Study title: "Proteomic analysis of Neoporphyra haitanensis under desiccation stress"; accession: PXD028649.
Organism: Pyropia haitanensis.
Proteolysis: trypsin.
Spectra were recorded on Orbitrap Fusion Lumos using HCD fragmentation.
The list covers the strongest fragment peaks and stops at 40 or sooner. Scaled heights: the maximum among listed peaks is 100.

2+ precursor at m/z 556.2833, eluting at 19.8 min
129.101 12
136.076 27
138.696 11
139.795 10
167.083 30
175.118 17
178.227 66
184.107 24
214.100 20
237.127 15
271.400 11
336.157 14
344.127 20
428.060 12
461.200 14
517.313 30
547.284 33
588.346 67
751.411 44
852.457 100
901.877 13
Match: QMTYATQLR - 99%
Modified residues: none | Molecular formula: C47H78N14O15S | Precursor error: +2.6 ppm | Explained intensity: 54% | Bonds covered: 5 of 8 | Protein: Uncharacterized protein (I4F81_011262, A0ACC3CFS3) | Location: 152-160 | Neutral mass: 1110.552 Da | Residues whose order the peaks leave open: Q1-M2, T6-L8
Labelled peaks:
175.118,y1
517.313,y4
588.346,y5
751.411,y6
852.457,y7
344.127,b3-NH3
336.157,internal-TYA
136.076,immonium Y